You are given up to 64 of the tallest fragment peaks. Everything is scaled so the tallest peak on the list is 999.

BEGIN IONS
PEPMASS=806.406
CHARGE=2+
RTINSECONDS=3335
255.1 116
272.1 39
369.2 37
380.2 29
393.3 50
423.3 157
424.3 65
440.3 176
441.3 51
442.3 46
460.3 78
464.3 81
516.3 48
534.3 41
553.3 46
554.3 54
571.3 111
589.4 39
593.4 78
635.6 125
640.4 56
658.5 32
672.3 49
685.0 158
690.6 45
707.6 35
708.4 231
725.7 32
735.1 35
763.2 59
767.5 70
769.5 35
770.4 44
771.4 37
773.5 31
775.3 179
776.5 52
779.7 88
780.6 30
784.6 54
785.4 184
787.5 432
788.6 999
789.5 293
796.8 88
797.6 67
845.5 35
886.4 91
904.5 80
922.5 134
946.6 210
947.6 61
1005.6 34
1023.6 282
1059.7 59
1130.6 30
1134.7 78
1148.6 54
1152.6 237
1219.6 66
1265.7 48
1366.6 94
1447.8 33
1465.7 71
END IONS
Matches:
1) SGTTLETLTN[+0.9840]EAFVK - confident
Modifications: deamidation on N10; Elemental formula: C70H114N16O27; Precursor neutral mass: 1610.797 Da
Assignments: y3 = 393.3; b5 = 460.3; y4 = 464.3; b6-H2O = 571.3; b6 = 589.4; y5 = 593.4; b7-H2O = 672.3; y6 = 708.4; b8-H2O = 785.4; b9-H2O = 886.4; y8 = 922.5; y9-H2O = 1005.6; y9 = 1023.6; b11-H2O = 1130.6; y10-H2O = 1134.7; b11 = 1148.6; y10 = 1152.6; b12 = 1219.6; y11 = 1265.7; b13 or y12 = 1366.6; b14-H2O = 1447.8; b14 = 1465.7

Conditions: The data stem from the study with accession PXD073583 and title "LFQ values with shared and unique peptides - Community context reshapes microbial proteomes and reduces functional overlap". Sample conditions: medium: YCFA medium. Proteins were subjected to digestion with trypsin. Precursor fragmentation: CID. Fragment m/z values are accurate only to about 0.5.